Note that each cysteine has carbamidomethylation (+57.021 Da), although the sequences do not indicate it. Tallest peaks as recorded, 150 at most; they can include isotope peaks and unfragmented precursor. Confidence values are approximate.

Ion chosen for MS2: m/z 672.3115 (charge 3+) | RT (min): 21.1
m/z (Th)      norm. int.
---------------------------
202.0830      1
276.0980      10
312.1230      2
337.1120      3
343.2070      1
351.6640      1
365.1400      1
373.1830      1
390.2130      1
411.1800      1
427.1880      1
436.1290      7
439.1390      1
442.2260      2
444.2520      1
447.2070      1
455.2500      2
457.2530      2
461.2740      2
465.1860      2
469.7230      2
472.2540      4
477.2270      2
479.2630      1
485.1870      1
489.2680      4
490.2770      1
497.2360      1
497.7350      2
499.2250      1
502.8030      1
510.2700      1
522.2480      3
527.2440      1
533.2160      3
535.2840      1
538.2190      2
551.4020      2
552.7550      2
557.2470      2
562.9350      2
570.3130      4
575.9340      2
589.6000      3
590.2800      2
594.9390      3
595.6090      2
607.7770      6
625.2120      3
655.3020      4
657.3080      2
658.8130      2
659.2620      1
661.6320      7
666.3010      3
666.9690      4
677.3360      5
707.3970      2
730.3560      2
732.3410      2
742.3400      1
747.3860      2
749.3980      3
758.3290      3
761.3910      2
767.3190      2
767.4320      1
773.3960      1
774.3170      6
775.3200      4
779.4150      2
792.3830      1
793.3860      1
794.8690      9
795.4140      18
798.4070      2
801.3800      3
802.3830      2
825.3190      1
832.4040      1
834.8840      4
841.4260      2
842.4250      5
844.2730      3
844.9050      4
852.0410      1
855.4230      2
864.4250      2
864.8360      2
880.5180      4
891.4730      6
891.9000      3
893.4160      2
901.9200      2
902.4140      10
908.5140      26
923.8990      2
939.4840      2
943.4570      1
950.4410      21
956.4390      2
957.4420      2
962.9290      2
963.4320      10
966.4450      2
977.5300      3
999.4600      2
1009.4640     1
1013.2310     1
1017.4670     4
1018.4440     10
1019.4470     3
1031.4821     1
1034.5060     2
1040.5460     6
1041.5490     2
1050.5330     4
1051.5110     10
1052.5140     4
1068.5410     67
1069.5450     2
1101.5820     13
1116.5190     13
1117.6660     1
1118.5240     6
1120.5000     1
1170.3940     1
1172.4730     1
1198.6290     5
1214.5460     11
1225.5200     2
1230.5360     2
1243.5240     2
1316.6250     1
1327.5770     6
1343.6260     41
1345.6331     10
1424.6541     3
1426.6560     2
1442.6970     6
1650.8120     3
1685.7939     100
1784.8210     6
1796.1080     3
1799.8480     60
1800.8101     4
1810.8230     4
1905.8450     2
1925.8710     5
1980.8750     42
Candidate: TNNPFQVYTGSESEADKK
Est. probability: 99%
Modified residues: none
Chemical formula: C86H131N23O33
Precursor error: -7.6 ppm
Explained intensity: 32%
Order not shown by the fragments: T1-N2, F5-Q6, S11-E12, S13-E14, A15-K18
Interpreted peaks: 312.1230 (b3-H2O); 373.1830 (internal PFQ); 427.1880 (b4); 447.2070 (y8 2+); 461.2740 (y4); 472.2540 (internal PFQV); 607.7770 (y11 2+); 657.3080 (y12 2+); 666.3010 (precursor-H2O 3+); 677.3360 (y6); 794.8690 (y14 2+); 801.3800 (b7); 802.3830 (b7 isotope); 834.8840 (y15-NH3 2+); 891.9000 (y16-NH3 2+); 893.4160 (y8); 950.4410 (y9); 1051.5110 (y10); 1052.5140 (y10 isotope); 1214.5460 (y11); 1424.6541 (y13-NH3); 1685.7939 (y15); 1799.8480 (y16)

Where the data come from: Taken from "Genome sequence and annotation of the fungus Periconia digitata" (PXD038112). organism=Periconia digitata. Mycelium ground in liquid nitrogen, sequential Tris/NaCl/urea/guanidine extraction, reduction, alkylation, trypsin digestion, C18 cleanup; nanoUHPLC timsTOF Pro PASEF DDA, Aurora C18 column, 57 min gradient. Experimental condition: strain: Y3 (CNCM I-4278); material: mycelium. Digestion protease: trypsin. These spectra were measured on timsTOF Pro.